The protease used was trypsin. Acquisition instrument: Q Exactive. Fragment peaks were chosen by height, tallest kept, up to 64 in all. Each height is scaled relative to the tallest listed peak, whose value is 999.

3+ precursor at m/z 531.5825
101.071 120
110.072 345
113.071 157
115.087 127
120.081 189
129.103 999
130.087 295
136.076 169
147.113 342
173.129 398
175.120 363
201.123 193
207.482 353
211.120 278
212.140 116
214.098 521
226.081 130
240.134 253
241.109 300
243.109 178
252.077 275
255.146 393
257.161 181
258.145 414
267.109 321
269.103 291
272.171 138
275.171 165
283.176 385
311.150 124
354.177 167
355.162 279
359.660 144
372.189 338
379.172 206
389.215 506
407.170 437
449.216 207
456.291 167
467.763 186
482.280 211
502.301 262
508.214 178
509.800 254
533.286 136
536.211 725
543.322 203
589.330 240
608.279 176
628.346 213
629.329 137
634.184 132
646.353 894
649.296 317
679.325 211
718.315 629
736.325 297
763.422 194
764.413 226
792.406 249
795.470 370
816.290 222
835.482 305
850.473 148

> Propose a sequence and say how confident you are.
S(ph)AEHELSLGSLNQK
Confidence: high

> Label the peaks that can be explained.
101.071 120 Imm-Q
110.072 345 Imm-H
113.071 157 ?
115.087 127 ?
120.081 189 ?
129.103 999 y_1-H2O
130.087 295 y_1-NH3
136.076 169 ?
147.113 342 y_1
173.129 398 ?
175.120 363 ?
201.123 193 ?
207.482 353 ?
211.120 278 ?
212.140 116 ?
214.098 521 ?
226.081 130 ?
240.134 253 ?
241.109 300 ?
243.109 178 ?
252.077 275 ?
255.146 393 ?
257.161 181 y_2-H2O
258.145 414 y_2-NH3
267.109 321 ?
269.103 291 ?
272.171 138 ?
275.171 165 y_2
283.176 385 ?
311.150 124 ?
354.177 167 ?
355.162 279 ?
359.660 144 ?
372.189 338 y_3-NH3
379.172 206 ?
389.215 506 y_3
407.170 437 b_4-H3PO4
449.216 207 ?
456.291 167 ?
467.763 186 ?
482.280 211 ?
502.301 262 y_4
508.214 178 ?
509.800 254 ?
533.286 136 ?
536.211 725 b_5-H3PO4
543.322 203 ?
589.330 240 y_5
608.279 176 ?
628.346 213 y_6-H2O
629.329 137 y_6-NH3
634.184 132 b_5
646.353 894 y_6
649.296 317 b_6-H3PO4
679.325 211 ?
718.315 629 ?
736.325 297 b_7-H3PO4
763.422 194 ?
764.413 226 ?
792.406 249 ?
795.470 370 ?
816.290 222 b_7-H2O
835.482 305 ?
850.473 148 ?

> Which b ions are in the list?
b5.

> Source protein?
Striatin Pro11 (ham-3, Q7SCF4), residues 417 to 430.

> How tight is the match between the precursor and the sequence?
A theoretical m/z of 531.5820 puts the error at +0.8 ppm.